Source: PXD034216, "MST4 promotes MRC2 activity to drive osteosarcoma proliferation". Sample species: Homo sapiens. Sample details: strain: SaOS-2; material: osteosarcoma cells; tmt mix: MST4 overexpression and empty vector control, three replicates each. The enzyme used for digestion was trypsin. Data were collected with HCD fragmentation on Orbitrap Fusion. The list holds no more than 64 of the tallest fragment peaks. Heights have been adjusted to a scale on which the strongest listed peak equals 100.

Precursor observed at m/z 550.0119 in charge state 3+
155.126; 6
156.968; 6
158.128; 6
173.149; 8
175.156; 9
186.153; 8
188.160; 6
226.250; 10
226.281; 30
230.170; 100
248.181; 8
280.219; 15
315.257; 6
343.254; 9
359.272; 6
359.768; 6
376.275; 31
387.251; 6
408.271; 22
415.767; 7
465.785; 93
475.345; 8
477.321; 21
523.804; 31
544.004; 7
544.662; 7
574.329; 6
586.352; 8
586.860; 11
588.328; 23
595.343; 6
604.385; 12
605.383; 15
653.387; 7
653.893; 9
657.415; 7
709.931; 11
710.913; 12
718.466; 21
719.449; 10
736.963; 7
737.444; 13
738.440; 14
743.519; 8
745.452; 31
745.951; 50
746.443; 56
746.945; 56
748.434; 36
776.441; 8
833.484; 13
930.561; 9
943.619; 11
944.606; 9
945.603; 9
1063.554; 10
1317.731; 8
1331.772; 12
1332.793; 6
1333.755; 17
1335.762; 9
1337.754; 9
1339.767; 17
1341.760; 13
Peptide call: [TMT6plex]-LK[TMT6plex]DDIQTK[TMT6plex] (prob. 99%)
Formula: C65[13C]12H133N14[15N]3O21
Calculated monoisotopic mass: 1647.0176 Da
Explained intensity: 35%
Cleavages seen: 6 of 7
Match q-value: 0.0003
Order not shown by the fragments: K2-D3
Ion assignments: 230.170 -> intact tag | 315.257 -> a1+ | 343.254 -> b1+ | 376.275 -> y1+ | 408.271 -> b3++ | 465.785 -> b4++ | 477.321 -> y2+ | 544.004 -> precursor-H2O+++ | 586.352 -> b6++ | 605.383 -> y3+ | 653.387 -> y7++ | 653.893 -> y7++ iso1 | 718.466 -> y4+ | 833.484 -> y5+ | 930.561 -> b4+